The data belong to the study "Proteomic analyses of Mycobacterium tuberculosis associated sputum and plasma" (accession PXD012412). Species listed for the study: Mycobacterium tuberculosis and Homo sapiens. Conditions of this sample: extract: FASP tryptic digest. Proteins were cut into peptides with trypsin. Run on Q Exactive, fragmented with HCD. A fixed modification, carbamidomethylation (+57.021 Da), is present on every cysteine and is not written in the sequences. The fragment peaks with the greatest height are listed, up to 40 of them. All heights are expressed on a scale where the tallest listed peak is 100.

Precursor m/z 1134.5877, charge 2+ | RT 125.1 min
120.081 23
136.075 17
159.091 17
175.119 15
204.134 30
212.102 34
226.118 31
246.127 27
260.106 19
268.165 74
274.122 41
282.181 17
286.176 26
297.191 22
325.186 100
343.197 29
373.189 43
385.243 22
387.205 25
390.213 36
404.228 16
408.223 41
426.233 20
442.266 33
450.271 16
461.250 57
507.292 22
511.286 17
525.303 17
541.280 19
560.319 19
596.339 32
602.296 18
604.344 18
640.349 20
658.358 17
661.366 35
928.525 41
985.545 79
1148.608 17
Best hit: no confident match
Precursor neutral mass: 2267.161 Da